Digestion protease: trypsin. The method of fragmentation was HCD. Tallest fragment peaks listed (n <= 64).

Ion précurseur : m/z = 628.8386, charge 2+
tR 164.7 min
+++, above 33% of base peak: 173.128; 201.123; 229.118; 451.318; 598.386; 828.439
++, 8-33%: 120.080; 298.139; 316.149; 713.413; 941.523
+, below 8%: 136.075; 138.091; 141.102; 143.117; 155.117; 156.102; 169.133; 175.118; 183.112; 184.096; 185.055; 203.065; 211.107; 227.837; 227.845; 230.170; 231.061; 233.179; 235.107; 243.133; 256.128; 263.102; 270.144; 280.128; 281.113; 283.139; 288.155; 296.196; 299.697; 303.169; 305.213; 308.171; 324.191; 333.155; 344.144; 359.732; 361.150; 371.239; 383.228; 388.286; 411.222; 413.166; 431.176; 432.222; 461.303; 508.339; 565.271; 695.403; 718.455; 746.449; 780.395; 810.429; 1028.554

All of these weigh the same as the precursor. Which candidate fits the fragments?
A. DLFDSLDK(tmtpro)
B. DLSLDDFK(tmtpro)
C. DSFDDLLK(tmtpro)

B
In terms of matched b and y ions, the counts are 3 for A, 8 for B and 2 for C.

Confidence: 99%
Annotation: y1 451.318; y2 598.386; y3 713.413; y4 828.439; y5 941.523; y6 1028.554; b2 229.118; b3 316.149; y3-H2O 695.403; y4-H2O 810.429; b2-H2O 211.107; b3-H2O 298.139; b4-H2O 411.222; a2 201.123; a3 288.155; int. DD-CO 203.065; int. DD 231.061; int. DF-CO 235.107; int. DF 263.102; int. LDD 344.144; int. SLDD 431.176; Imm-F 120.080; intact tag 305.213